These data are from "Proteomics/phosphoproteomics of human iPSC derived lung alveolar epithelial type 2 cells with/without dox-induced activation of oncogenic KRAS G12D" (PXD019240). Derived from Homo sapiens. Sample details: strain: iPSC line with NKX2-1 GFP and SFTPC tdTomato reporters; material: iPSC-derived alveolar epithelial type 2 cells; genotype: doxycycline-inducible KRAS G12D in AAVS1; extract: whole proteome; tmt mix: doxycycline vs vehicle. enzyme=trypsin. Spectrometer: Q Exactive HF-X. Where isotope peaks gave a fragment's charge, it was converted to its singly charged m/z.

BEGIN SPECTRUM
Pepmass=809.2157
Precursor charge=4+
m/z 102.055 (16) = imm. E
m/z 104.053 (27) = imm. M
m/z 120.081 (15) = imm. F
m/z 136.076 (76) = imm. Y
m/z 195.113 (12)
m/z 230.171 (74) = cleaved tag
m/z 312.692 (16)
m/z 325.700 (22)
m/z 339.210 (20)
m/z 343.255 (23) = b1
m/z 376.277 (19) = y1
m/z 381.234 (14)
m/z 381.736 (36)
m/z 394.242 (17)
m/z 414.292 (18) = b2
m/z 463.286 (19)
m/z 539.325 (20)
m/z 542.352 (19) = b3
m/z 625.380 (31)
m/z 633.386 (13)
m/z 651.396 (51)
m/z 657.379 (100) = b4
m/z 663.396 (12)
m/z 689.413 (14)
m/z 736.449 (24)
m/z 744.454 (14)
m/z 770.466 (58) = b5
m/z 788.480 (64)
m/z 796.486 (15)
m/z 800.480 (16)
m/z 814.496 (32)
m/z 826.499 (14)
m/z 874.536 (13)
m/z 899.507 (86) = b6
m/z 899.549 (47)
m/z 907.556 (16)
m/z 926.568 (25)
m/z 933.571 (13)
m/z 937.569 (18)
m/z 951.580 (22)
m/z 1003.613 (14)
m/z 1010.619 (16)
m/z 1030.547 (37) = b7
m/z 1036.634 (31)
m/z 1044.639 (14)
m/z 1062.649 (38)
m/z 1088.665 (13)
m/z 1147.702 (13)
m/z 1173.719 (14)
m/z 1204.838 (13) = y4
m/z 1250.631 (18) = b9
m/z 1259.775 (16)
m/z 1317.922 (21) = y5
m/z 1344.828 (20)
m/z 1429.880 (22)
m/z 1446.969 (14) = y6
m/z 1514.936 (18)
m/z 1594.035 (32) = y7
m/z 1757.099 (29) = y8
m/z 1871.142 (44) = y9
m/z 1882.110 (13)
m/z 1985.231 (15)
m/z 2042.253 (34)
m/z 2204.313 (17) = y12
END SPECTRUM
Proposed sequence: (tmt)-IAQDLEMYGINYFEIK(tmt)NK(tmt)K(tmt)
Chance of being right: 0.99
Elemental formula: C138[13C]16H245N29[15N]4O39S; Calculated monoisotopic mass: 3232.8341 Da; Mass error: -0.1 ppm; Share of listed intensity explained: 45%; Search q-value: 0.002; Order not shown by the fragments: Y8-G9, K16-K18